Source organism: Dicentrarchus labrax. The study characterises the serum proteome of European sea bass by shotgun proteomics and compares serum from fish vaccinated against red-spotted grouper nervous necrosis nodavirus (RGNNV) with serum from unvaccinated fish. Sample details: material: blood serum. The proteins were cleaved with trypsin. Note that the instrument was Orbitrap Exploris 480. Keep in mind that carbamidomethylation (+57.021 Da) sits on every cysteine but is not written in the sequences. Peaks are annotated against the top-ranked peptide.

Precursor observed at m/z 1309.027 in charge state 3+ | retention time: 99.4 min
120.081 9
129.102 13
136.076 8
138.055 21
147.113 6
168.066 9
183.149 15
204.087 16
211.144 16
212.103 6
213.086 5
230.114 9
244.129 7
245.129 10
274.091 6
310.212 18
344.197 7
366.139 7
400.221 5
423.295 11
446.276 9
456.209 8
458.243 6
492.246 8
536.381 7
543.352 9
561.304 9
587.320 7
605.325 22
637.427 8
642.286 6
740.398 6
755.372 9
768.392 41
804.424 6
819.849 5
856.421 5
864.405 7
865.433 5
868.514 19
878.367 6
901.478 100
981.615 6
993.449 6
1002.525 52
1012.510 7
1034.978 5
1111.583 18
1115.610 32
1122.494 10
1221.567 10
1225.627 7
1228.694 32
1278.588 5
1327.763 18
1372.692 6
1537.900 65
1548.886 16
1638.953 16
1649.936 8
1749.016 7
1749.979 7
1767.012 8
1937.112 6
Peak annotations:
y1	147.113
y3	446.276
y4	561.304
y7	804.424
y8	901.478
y9	1002.525
y10	1115.610
y11	1228.694
y12	1327.763
y14	1537.900
y15	1638.953
y16	1767.012
y18	1937.112
b4	492.246
b5	605.325
b6	768.392
b8	1012.510
b9	1111.583
b10	1225.627
b11	1372.692
y1-H2O	129.102
y16-NH3	1749.979
b5-H2O	587.320
a6	740.398
PI-CO internal	183.149
PI internal	211.144
QT-H2O internal	212.103
QT internal	230.114
DK internal	244.129
PF internal	245.129
PIV internal	310.212
PFV internal	344.197
GIQT internal	400.221
PIVL internal	423.295
PGSVD internal	456.209
PFVN internal	458.243
PIVLL internal	536.381
PIVLLT internal	637.427
PGSVDW internal	642.286
F immonium	120.081
Y immonium	136.076
Candidates, best first:
1. FTDKIYPFVNFCVEEVGIQTPIVLLTPGSVDWIK, probability 0.99
Formula: C186H282N40O51S; Theoretical neutral mass: 3924.0423 Da; Share of listed intensity explained: 76%; Backbone bonds with an ion: 20 of 33; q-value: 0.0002; Protein: B30.2/SPRY domain-containing protein (si:ch211-14a17.10, A0A8P4GA14); Protein positions: 1547-1580; Taxon: Dicentrarchus labrax; Residues whose order the peaks leave open: F1-K4, P7-F8, C12-V16, G17-I18, P21-I22, G28-V30, W32-I33